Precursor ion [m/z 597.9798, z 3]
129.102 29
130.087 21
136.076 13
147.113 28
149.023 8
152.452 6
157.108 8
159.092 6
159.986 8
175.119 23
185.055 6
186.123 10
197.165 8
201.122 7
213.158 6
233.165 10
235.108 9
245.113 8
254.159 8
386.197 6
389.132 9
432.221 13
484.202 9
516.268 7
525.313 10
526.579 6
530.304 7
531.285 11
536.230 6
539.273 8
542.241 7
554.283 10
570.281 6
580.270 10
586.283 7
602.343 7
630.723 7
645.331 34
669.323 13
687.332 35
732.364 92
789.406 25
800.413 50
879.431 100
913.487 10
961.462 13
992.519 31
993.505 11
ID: [Carbamidomethyl]-KIDGDTIIFSNVQER
Match confidence: very low
Other candidates: KIDGD[Carbamidomethyl]TIIFSNVQER - very low; KID[Carbamidomethyl]GDTIIFSNVQER - very low; K[Carbamidomethyl]IDGDTIIFSNVQER - very low
The doubt is over which residue is modified.
Protein: Neuronal cell adhesion molecule (NRCAM, Q92823); Protein positions: 411-425; Measured neutral mass: 1790.918 Da
Identified fragments, taking the likeliest candidate: 879.431 [y(7)]; 732.364 [y(6)]; 800.413 [b(7)]; 687.332 [b(6)]; 645.331 [y(5)]; 992.519 [y(8)]; 175.119 [y(1)]; 432.221 [y(3)]; 669.323 [b(6)-18]; 531.285 [y(4)]; 913.487 [b(8)]; 186.123 [b(1)]; 389.132 [internal DGDT]; 235.108 [internal FS]; 157.108 [y(1)-18]; 586.283 [b(5)]

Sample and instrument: The sample analysed here came from Homo sapiens. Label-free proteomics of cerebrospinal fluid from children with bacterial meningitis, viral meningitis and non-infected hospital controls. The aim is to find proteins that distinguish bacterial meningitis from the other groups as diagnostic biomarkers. Conditions of this sample: material: cerebrospinal fluid. Digestion was done with trypsin. The mass spectrometer was Q Exactive. These are deconvoluted peaks, so an ion of higher charge, the precursor included, can appear at its 1+ m/z.